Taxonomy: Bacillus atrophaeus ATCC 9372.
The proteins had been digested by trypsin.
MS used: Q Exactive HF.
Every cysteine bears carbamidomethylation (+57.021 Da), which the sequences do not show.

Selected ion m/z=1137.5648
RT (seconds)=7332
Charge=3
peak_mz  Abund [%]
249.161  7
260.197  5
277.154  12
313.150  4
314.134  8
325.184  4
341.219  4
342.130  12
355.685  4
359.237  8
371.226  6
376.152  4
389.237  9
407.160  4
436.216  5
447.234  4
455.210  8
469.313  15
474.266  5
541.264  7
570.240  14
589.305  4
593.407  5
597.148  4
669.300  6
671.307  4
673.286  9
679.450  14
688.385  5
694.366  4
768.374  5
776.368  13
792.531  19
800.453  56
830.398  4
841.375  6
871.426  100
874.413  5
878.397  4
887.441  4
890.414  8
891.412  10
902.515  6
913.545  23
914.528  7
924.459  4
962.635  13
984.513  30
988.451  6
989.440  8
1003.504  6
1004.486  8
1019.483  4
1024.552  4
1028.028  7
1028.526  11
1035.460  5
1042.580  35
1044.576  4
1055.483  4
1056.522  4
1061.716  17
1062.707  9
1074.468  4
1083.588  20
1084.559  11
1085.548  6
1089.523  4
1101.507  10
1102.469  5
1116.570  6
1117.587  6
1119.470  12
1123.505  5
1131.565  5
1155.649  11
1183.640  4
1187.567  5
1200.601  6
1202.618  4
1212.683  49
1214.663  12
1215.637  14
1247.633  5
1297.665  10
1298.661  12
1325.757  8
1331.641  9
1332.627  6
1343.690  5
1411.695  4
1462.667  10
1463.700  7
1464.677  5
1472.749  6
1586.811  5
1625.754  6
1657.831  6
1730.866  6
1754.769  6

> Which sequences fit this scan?
YLLENMSVHIMMYETETLGIELPNTVELK (0.99)

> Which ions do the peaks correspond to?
{"y2": 260.20, "y3": 389.24, "y7": 800.45, "y8": 913.55, "y9": 1042.58, "y10": 1155.65, "y11": 1212.68, "y12": 1325.76, "b2": 277.15, "b10": 1200.60, "b11": 1331.64, "b12": 1462.67, "b13": 1625.75, "b14": 1754.77, "b24^2+": 1411.70, "y3-H2O": 371.23, "y9-H2O": 1024.55, "a2": 249.16, "parent-H2O^3+": 1131.57, "int(PNT)": 313.15, "int(LPN)": 325.18, "int(PNTVE)": 541.26}